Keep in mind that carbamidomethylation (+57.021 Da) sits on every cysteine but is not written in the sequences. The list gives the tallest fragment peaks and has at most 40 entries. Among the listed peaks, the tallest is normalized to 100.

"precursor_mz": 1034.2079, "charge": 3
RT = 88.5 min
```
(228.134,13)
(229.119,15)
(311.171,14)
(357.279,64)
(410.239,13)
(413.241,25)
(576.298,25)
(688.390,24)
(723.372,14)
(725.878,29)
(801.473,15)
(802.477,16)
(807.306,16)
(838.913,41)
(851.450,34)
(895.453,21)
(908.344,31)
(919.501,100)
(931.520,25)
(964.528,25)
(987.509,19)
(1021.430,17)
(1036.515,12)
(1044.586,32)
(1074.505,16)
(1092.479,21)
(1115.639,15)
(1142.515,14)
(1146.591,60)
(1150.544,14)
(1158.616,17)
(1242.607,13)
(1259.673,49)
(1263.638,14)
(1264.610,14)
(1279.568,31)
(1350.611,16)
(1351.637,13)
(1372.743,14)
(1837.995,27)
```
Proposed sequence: TFNCGVGMVIALPPTAVEQAIELLTAAGEK (0.90)
Bonds covered: 8 of 29
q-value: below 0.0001
Source protein: Phosphoribosylformylglycinamidine cyclo-ligase (purM, Q7N3F7)
Taxon: Photorhabdus laumondii
Interpreted peaks: y6 = 576.30, y8 = 802.48, y9 = 931.52, y10 = 1044.59, y11 = 1115.64, y13 = 1372.74, y18 = 1838.00, y18^2 = 919.50, b11 = 1150.54, b12 = 1263.64, y5-H2O^2 = 229.12

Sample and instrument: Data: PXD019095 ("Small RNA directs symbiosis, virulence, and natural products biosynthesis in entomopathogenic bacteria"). The material is from Photorhabdus laumondii. Protease used: trypsin. Data were collected on Q Exactive.